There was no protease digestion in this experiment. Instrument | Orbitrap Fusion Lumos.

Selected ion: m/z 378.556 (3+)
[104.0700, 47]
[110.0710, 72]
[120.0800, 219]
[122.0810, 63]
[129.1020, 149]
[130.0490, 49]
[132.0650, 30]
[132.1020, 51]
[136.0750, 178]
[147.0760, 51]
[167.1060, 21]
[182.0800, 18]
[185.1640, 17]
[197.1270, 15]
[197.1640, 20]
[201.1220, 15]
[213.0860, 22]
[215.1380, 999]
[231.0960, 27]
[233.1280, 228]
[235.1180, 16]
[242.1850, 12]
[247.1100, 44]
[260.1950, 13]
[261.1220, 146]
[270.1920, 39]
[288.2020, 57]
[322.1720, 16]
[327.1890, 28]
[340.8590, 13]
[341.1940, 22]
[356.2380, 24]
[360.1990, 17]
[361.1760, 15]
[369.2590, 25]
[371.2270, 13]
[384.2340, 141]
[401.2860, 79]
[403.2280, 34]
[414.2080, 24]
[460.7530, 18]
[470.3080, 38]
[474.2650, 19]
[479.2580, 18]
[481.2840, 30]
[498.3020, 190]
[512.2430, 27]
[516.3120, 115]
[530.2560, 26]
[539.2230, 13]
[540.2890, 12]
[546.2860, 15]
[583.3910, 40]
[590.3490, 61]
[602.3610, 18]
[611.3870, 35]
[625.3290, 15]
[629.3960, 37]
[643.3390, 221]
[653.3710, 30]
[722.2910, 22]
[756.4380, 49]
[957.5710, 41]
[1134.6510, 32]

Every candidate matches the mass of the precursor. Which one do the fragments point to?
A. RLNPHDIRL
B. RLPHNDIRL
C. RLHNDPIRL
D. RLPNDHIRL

A fits best.

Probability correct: 0.99
Identified fragments: 132.10 y_1, 288.20 y_2, 401.29 y_3, 516.31 y_4, 653.37 y_5, 327.19 y_5(2+), 270.19 b_2, 384.23 b_3, 481.28 b_4, 498.30 y_4-H2O, 356.24 a_3, 110.07 H immonium